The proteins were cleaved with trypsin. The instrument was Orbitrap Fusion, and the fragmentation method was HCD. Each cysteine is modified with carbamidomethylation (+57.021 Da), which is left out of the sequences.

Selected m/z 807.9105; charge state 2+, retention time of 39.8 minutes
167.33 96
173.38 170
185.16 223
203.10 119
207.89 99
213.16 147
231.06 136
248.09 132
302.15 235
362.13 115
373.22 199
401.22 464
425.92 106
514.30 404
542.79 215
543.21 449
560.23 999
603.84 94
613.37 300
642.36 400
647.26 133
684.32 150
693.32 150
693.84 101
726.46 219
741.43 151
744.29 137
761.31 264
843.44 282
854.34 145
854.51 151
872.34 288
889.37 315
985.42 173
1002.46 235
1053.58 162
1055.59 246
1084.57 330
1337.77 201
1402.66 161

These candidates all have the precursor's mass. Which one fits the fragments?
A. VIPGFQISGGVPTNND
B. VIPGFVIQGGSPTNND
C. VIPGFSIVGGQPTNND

B, peptide VIPGFVIQGGSPTNND. Number of matched b and y ions: 8 for A, 14 for B and 7 for C.

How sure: 0.99
Fragment annotation: {"a2+": 185.16, "b2+": 213.16, "y2-NH3+": 231.06, "y2+": 248.09, "int(PGF)": 302.15, "y3+": 362.13, "int(PGFV)": 401.22, "b5+": 514.30, "y5-NH3+": 543.21, "y5+": 560.23, "b6+": 613.37, "int(PGFVIQ)": 642.36, "y6+": 647.26, "b7+": 726.46, "y8-NH3+": 744.29, "y8+": 761.31, "b8+": 854.51, "y9-NH3+": 872.34, "y9+": 889.37, "y10-NH3+": 985.42, "y10+": 1002.46, "b11+": 1055.59, "y14+": 1402.66}